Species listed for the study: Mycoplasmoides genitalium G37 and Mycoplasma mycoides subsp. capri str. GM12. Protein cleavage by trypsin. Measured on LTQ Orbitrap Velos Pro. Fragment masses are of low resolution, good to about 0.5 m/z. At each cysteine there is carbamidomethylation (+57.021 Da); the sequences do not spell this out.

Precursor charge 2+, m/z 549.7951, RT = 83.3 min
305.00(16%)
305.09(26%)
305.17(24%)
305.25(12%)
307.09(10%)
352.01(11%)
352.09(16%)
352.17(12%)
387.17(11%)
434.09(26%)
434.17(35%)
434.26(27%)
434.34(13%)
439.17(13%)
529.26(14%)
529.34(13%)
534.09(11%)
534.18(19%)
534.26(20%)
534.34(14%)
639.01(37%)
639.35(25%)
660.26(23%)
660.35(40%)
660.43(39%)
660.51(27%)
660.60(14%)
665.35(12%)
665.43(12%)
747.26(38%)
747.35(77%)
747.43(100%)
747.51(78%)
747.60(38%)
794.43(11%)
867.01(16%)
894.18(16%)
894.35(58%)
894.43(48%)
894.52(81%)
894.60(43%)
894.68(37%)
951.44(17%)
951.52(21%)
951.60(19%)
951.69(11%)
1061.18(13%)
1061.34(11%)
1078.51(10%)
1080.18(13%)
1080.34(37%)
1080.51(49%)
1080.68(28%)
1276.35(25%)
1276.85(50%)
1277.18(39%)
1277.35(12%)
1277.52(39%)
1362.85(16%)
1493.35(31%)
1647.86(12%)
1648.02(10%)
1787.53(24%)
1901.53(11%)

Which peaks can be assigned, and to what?
305.09 [y3], 352.09 [b3], 434.17 [y4], 439.17 [b4], 529.26 [y5-H2O], 534.26 [b5-H2O], 660.35 [y6], 665.43 [b6], 747.43 [y7], 794.43 [b7], 894.52 [y8], 951.52 [y9]

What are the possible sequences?
FGFSILETGK (99%)